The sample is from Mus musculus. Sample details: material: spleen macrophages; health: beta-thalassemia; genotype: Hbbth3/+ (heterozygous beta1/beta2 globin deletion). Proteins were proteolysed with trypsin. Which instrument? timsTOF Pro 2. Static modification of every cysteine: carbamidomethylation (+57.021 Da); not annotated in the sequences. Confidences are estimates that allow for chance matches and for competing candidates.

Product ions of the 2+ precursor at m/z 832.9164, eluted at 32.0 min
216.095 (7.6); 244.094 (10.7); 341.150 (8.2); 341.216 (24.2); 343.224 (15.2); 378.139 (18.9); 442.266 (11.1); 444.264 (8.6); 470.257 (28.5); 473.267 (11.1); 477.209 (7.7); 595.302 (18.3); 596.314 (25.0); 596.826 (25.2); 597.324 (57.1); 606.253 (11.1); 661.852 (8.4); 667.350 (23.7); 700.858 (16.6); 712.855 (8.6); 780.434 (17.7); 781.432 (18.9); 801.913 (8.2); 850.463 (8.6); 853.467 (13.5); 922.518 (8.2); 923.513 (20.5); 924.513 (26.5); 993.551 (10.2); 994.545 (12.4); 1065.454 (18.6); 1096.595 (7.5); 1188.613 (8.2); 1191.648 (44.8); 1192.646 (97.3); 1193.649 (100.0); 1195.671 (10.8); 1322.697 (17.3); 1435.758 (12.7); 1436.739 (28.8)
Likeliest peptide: [-17.0265]-QHEVEEAANILTATR (prob. 60%)
Ion assignments: 1188.61 [y11]; 378.14 [b3]; 477.21 [b4]; 606.25 [b5]